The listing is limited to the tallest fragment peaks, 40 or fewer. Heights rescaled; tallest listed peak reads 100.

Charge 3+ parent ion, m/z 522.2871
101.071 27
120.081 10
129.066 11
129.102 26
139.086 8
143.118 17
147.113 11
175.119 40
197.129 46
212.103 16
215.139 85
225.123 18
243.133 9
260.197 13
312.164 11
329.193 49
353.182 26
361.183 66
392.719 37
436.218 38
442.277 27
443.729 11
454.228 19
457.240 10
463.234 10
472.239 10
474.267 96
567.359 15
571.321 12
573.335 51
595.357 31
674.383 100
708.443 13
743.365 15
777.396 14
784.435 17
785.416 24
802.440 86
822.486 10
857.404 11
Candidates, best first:
* LREPVLND[+57.0215]ELPGR	85%
Modified residues: carbamidomethylation on D8; Calculated monoisotopic mass: 1563.8369 Da; Cleavages seen: 7 of 12; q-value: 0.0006; From protein: Dimethylaniline monooxygenase [N-oxide-forming] (FMO1, A0A3Q2H2F7); Position in protein: 279-291; Species: Equus caballus
Fragment annotation:
101.071 27 ?
120.081 10 ?
129.066 11 ?
129.102 26 ?
139.086 8 ?
143.118 17 ?
147.113 11 ?
175.119 40 y(1)
197.129 46 ?
212.103 16 ?
215.139 85 ?
225.123 18 ?
243.133 9 ?
260.197 13 ?
312.164 11 y(3)-NH3
329.193 49 y(3)
353.182 26 ?
361.183 66 ?
392.719 37 ?
436.218 38 ?
442.277 27 y(4)
443.729 11 ?
454.228 19 ?
457.240 10 ?
463.234 10 ?
472.239 10 ?
474.267 96 ?
567.359 15 a(5)
571.321 12 y(5)
573.335 51 ?
595.357 31 b(5)
674.383 100 ?
708.443 13 b(6)
743.365 15 y(6)
777.396 14 ?
784.435 17 ?
785.416 24 ?
802.440 86 ?
822.486 10 b(7)
857.404 11 y(7)

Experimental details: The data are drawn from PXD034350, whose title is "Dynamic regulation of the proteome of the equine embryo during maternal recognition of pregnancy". Sample origin: Equus caballus. Sample details: material: embryo (conceptus). Protein digestion was performed with trypsin. Spectra were acquired by HCD fragmentation; the instrument was Q Exactive HF.